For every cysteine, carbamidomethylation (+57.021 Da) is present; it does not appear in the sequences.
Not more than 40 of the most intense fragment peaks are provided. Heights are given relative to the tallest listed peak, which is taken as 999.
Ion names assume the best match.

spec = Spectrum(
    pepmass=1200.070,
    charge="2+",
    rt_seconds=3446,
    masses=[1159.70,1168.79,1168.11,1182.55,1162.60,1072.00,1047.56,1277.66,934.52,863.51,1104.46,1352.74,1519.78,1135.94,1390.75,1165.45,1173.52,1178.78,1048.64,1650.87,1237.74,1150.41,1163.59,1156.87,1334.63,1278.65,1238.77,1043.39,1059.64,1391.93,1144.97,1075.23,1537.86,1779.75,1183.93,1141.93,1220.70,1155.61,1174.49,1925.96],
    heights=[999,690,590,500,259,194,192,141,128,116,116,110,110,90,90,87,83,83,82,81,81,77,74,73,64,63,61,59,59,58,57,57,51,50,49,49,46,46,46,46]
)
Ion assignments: 863.51: y8, 934.52: y9, 1047.56: y10, 1048.64: y10 M+1, 1072.00: y19(2+), 1104.46: b9-H2O, 1135.94: y20(2+), 1162.60: y11, 1163.59: y11 M+1, 1220.70: b10-NH3, 1237.74: b10, 1238.77: b10 M+1, 1277.66: y12, 1278.65: y12 M+1, 1334.63: b11-H2O, 1352.74: b11, 1390.75: y13, 1391.93: y13 M+1, 1519.78: y14, 1650.87: y15, 1925.96: y17
Peptide: EKSEM[Oxidation]KMEIDDLASNVETVSK
Probability: 65%
Also possible: EKSEMKM[Oxidation]EIDDLASNVETVSK (confidence 30%)
Positional isomers that this scan does not fully resolve.
Source protein: Myosin-2 (Myh2, G3UW82)
Residues: 1227-1247
Protein's organism: Mus musculus
Measured neutral mass: 2398.125 Da

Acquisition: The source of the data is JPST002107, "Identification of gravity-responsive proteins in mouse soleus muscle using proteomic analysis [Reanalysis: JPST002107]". Sample organism: Mus musculus. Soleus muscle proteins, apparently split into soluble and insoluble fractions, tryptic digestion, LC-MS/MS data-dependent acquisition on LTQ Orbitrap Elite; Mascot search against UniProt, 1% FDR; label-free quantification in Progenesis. Digestion of the proteins employed trypsin. The instrument used was LTQ Orbitrap Elite. Fragment tolerance: 0.5 m/z.